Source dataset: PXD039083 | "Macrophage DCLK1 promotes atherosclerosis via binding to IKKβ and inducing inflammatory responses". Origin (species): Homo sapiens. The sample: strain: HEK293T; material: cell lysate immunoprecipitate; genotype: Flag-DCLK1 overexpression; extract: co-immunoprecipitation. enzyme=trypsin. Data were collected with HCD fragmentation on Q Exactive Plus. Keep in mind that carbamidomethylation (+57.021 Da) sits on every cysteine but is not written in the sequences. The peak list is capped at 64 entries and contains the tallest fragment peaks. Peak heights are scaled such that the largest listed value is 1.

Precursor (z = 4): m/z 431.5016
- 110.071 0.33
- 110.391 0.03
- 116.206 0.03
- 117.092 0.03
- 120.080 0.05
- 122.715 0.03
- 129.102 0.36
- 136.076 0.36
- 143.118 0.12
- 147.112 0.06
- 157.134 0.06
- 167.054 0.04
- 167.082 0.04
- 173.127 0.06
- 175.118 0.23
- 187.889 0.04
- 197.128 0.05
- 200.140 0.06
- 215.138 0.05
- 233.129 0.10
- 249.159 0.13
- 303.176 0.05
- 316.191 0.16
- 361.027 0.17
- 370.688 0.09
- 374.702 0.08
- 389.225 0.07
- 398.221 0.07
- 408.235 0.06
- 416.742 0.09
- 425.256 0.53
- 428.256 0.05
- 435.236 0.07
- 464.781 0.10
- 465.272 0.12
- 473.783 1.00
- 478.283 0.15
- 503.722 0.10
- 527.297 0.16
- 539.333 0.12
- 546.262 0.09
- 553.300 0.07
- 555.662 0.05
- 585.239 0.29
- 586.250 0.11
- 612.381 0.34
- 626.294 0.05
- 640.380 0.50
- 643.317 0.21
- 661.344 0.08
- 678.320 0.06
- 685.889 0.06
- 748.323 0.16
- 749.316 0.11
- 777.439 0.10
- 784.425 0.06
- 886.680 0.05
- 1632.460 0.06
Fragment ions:
y9 2+ 473.783
y8 2+ 425.256
b6 640.380
a6 612.381
immonium H 110.071
y1 175.118
y9 3+ 316.191
b5 527.297
y9-NH3 2+ 465.272
y5 539.333
b7 777.439
y8-NH3 2+ 416.742
internal-SIHP 435.236
b7 2+ 389.225
y13 2+ 685.889
internal-PPGR 408.235
internal-PV 197.128
Hits:
* RPVSSIHPPGRPPAVR: 90%
Monoisotopic mass: 1721.9802 Da | Share of listed intensity explained: 50% | Cleavages seen: 7 of 15 | Protein match: Dynamin-2 (DNM2, P50570) | Organism: Homo sapiens | Residues the ladder does not order: R1-V3, P9-R11, P12-V15